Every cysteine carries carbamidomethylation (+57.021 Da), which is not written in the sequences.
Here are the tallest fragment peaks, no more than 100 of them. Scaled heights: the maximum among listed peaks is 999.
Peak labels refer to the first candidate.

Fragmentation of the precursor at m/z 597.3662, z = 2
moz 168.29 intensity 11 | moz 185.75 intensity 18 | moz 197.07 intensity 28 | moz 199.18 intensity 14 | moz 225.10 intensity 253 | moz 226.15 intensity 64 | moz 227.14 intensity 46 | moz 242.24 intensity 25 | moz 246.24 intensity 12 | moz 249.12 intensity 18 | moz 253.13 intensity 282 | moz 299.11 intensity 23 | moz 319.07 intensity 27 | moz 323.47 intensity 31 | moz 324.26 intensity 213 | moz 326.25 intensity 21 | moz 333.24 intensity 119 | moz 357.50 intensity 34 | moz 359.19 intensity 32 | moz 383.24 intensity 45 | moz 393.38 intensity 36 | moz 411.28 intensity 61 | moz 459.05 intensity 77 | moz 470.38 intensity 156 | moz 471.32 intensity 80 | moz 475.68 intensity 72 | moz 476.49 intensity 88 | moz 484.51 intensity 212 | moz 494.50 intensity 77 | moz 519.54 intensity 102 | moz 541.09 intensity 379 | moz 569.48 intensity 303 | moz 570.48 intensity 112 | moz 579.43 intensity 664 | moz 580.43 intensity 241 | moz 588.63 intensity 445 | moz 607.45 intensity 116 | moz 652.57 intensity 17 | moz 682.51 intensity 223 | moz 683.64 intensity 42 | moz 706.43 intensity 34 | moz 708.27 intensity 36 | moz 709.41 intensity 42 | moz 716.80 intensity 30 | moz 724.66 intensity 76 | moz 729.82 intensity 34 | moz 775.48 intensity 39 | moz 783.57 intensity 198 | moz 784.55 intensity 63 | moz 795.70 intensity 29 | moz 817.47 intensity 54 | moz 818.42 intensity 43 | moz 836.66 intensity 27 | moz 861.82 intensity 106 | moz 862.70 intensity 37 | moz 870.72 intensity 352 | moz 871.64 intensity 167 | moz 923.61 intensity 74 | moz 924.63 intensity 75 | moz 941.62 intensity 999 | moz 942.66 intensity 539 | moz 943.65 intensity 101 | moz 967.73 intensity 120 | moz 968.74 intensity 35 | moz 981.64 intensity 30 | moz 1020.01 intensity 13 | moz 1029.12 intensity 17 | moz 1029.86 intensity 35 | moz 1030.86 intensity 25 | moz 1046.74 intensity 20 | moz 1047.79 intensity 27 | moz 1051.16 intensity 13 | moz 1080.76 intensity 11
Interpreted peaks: none made
Top candidate: no peptide assigned
Precursor neutral mass: 1192.718 Da

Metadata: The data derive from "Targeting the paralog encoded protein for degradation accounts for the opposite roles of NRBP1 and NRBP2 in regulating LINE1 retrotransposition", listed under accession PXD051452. Taxon: Homo sapiens. The study asks how the paralogous pseudokinases NRBP1 and NRBP2 regulate LINE1 retrotransposition. Endogenous NRBP1/2 was immunoprecipitated from MCF-7 cells with an antibody recognising both proteins and compared with a normal rabbit IgG control, in three replicates, to define the interactome. Experimental condition: strain: MCF-7; material: cells; extract: immunoprecipitate, in-gel trypsin digest. Digestion protease: trypsin. Fragment m/z values are accurate only to about 0.5.